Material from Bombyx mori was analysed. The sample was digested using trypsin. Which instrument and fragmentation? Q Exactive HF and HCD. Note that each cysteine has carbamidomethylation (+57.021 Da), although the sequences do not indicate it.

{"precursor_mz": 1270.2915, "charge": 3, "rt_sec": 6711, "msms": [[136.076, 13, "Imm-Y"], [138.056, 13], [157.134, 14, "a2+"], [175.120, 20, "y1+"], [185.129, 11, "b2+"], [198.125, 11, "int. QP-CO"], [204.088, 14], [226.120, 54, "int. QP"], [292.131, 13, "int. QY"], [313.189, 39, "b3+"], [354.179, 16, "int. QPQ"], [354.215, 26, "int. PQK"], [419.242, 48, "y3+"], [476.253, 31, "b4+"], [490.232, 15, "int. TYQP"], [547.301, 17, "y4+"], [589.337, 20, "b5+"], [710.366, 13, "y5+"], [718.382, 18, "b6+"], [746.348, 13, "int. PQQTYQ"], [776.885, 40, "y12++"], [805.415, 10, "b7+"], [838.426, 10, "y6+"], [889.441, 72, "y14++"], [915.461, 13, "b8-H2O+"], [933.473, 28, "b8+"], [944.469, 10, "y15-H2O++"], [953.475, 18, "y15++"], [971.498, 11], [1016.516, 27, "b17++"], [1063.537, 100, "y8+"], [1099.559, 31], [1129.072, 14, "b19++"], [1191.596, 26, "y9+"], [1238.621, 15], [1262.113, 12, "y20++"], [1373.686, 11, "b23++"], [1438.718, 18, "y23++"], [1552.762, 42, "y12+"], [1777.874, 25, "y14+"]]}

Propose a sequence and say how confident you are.
ALQYIESQPQKPQQTYQPQPTYQPQQYQPFR (99%)

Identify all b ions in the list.
b2, b3, b4, b5, b6, b7, b8, b17, b19 and b23.

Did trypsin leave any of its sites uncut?
Missed cleavages: none.

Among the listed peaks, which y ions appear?
y1, y3, y4, y5, y6, y8, y9, y12, y14, y15, y20 and y23.

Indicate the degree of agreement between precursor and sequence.
With a calculated m/z of 1270.2955, the error comes to -3.1 ppm.